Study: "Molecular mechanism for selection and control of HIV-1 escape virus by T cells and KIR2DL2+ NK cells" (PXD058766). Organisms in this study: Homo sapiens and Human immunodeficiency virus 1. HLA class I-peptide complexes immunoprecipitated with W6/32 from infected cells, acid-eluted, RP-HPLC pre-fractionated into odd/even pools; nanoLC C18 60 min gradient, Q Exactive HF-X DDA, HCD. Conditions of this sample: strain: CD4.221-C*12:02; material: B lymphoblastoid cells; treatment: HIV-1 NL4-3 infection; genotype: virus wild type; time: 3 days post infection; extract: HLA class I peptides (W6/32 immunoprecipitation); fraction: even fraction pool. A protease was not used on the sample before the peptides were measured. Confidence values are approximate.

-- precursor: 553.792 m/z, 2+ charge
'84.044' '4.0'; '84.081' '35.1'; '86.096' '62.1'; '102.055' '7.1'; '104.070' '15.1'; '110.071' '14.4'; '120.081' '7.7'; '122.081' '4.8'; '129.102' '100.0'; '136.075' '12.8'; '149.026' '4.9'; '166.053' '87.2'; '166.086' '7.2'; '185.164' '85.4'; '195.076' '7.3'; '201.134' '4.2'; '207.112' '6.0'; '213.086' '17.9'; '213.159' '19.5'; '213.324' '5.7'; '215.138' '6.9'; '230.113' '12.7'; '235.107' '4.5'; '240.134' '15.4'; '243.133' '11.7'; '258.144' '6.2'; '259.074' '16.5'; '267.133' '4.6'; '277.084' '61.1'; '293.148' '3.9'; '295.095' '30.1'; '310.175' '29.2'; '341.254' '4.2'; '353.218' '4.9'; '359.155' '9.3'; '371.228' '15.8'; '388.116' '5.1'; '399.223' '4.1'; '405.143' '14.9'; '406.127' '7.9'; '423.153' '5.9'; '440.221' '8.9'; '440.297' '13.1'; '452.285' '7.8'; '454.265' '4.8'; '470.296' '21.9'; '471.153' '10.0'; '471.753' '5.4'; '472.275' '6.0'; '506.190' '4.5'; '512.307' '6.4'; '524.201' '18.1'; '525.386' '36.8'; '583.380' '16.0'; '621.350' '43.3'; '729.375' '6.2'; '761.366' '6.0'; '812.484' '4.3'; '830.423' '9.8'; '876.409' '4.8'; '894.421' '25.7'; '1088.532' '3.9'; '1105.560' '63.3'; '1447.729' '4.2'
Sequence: VIKEITQEM[Oxidation] (near certain, 99%)
Elemental formula: C47H83N11O17S | Monoisotopic mass: 1105.5689 Da | Cleavages seen: 7 of 8 | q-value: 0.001 | Species: Homo sapiens
Assignments: E-H2O immonium 84.044 | K-NH3 immonium 84.081 | L/I immonium 86.096 | E immonium 102.055 | y1 166.053 | a2 185.164 | b2 213.159 | internal-IT 215.138 | internal-TQ 230.113 | internal-KE-H2O 240.134 | internal-EI 243.133 | internal-KE 258.144 | y2-H2O 277.084 | y2 295.095 | b3 341.254 | internal-IKE-H2O 353.218 | y3-CH4SO 359.155 | internal-IKE 371.228 | y3-H2O 405.143 | y3-NH3 406.127 | y3 423.153 | b4-H2O 452.285 | b4 470.296 | internal-KEIT 472.275 | y4-H2O 506.190 | y4 524.201 | b5 583.380 | b7 812.484 | y7-CH4SO 830.423 | y7-H2O 876.409 | y7 894.421